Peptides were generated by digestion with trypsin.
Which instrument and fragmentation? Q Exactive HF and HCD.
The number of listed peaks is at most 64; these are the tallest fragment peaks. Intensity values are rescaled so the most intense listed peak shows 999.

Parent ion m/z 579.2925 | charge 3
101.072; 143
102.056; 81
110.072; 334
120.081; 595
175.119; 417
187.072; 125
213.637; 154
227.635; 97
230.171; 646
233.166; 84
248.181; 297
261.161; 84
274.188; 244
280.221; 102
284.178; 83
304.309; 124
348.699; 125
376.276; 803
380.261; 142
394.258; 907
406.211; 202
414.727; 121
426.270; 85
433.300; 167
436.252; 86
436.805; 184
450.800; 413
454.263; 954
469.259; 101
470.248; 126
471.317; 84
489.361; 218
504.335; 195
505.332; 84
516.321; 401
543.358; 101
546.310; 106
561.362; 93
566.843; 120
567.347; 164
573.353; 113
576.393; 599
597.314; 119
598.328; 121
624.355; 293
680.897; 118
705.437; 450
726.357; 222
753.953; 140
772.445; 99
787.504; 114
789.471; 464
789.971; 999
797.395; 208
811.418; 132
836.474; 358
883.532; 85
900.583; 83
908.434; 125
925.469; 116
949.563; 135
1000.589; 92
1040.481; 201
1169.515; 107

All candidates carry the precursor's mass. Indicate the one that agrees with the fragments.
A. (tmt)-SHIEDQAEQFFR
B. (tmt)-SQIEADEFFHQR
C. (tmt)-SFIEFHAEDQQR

Candidate A. Matches (b and y ions) = 15 for A, 1 for B and 1 for C.

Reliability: 99%
Annotation: y1 175.12; y3 469.26; y4 597.31; y5 726.36; y6 797.40; y8 1040.48; y9 1169.52; b2 454.26; b2(2+) 227.64; b3 567.35; b3(2+) 284.18; b4(2+) 348.70; b5 811.42; b5(2+) 406.21; b6(2+) 470.25; y7-17 908.43; b2-18 436.25; a2 426.27; Q immonium 101.07; E immonium 102.06; H immonium 110.07; F immonium 120.08; whole tag 230.17